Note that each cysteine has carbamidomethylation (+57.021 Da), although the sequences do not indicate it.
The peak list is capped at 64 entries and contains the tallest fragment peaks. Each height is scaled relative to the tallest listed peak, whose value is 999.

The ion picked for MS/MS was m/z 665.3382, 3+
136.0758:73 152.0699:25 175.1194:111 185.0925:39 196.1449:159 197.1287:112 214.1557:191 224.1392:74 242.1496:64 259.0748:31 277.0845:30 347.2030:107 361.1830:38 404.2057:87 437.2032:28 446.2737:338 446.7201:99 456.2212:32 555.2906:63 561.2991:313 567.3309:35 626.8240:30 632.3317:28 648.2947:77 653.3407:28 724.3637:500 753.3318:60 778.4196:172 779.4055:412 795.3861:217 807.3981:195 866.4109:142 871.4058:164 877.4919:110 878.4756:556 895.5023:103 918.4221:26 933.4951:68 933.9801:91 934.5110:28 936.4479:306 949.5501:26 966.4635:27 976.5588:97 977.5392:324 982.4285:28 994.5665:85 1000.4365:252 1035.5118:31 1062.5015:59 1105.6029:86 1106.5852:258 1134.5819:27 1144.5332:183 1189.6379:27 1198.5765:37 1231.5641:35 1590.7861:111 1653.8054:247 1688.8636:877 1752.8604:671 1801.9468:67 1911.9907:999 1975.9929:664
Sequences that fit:
#1 QLVSRPDVVEM[Oxidation]YDVTAR | firm, 99%
Mods: oxidation on M11
Formula: C85H140N24O29S
Theoretical neutral mass: 1992.9939 Da
Error: -0.6 ppm
Share of listed intensity explained: 69%
Backbone bonds with an ion: 11 of 16
Measured neutral mass: 1992.993 Da
Ion assignments: y1 175.12, y3 347.20, y4 446.27, y5 561.30, y6 724.36, y7 871.41, y8 1000.44, y10 1198.58, y14 1653.81, y15 1752.86, b2 242.15, b8 895.50, b9 994.57, y7-CH4SO 807.40, y8-CH4SO 936.45, y8-H2O 982.43, y9-CH4SO 1035.51, y10-CH4SO 1134.58, y11-H2O++ 648.29, y15-CH4SO 1688.86, y16-CH4SO 1801.95, b2-H2O 224.14, b5-NH3 567.33, b7-H2O 778.42, b7-NH3 779.41, b8-H2O 877.49, b8-NH3 878.48, b9-H2O 976.56, b9-NH3 977.54, b10-H2O 1105.60, b10-NH3 1106.59, b11-H2O++ 626.82, b15-NH3++ 866.41, a2 214.16, int(EM[Oxidation]-H2O) 259.07, int(EM[Oxidation]) 277.08, int(SRPD) 456.22, imm(Y) 136.08

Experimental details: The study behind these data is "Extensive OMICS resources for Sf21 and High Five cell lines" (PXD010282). Organisms in this study: Spodoptera frugiperda and Trichoplusia ni. Sample details: strain: High Five; material: cells; extract: tryptic peptides, high pH reversed-phase prefractionated; method: MaxQuant Andromeda peak list, HCD FTMS. The protease used was trypsin. Where isotope peaks gave a fragment's charge, it was converted to its singly charged m/z.